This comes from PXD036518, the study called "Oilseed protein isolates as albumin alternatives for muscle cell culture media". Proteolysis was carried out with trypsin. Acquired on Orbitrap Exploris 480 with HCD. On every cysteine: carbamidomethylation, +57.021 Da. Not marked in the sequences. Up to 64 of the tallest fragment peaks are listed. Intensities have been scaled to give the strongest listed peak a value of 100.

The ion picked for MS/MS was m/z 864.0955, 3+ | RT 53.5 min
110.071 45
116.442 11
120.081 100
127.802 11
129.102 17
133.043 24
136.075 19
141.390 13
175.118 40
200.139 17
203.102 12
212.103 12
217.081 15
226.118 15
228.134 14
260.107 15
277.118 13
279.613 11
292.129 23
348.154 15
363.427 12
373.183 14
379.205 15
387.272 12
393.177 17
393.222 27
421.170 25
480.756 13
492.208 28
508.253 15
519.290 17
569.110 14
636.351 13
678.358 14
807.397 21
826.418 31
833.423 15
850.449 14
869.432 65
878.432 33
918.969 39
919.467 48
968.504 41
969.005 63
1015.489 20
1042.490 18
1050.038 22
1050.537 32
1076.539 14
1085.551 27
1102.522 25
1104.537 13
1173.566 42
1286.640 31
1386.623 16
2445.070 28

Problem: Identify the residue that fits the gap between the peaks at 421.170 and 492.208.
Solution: The residue matching the gap of 71.038 is alanine (A), residue mass 71.037.

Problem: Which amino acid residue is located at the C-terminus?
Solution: R (arginine).

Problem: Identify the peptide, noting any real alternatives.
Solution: SGFEAYVVSHNLLASHAEAVDAFR
Assignment confidence: 0.99

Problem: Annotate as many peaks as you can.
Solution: 110.071 [Imm-H], 120.081 [Imm-F], 136.075 [Imm-Y], 175.118 [y1], 200.139 [internal NL-CO], 228.134 [internal NL], 277.118 [internal FE], 292.129 [b3], 348.154 [internal FEA], 393.177 [a4], 393.222 [y3], 421.170 [b4], 492.208 [b5], 508.253 [y4], 678.358 [y6], 807.397 [y7], 869.432 [y16++], 878.432 [y8], 918.969 [y17++], 919.467 [y17++ iso1], 968.504 [y18++], 969.005 [y18++ iso1], 1015.489 [y9], 1050.038 [y19++], 1050.537 [y19++ iso1], 1076.539 [y20-H2O++], 1085.551 [y20++], 1102.522 [y10], 1173.566 [y11], 1286.640 [y12]